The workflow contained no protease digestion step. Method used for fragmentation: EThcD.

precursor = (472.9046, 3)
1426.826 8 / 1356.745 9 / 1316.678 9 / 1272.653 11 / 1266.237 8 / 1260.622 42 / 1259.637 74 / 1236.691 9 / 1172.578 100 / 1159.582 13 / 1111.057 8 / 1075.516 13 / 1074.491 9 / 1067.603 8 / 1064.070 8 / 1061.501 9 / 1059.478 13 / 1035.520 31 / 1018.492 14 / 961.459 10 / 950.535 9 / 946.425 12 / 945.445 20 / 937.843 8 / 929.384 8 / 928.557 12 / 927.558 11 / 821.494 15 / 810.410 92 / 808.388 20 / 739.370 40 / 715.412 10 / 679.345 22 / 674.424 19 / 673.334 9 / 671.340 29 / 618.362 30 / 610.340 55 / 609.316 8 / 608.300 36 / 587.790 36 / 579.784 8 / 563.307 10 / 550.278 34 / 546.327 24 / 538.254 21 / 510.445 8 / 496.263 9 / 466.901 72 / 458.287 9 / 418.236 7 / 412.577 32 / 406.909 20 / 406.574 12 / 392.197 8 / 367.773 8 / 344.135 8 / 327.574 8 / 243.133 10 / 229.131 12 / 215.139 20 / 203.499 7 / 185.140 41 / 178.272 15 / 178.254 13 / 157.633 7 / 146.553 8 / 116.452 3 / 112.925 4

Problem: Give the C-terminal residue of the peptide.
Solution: That is arginine (R).

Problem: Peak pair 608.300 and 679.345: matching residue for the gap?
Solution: Spacing 71.045 -> alanine (A), residue mass 71.037.

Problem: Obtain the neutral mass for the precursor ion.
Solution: (m/z − 1.00728) × 3 = 1415.692 Da.

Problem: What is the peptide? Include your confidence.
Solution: EIVGGHEAQPHSR - 0.99

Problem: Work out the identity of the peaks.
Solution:
c(11) 1172.578
c(8) 810.410
precursor-H2O+++ 466.901
c(6) 610.340
c(7) 739.370
y(11)++ 587.790
z(5) 608.300
c(10) 1035.520
z(6) 679.345
y(10)++ 538.254
z(7) 808.388
z(8) 945.445
a(2) 215.139
b(10) 1018.492
z(10) 1059.478
y(10) 1075.516
b(2) 243.133
y(8) 961.459
y(4) 496.263
y(11)+++ 392.197
z(11)++ 579.784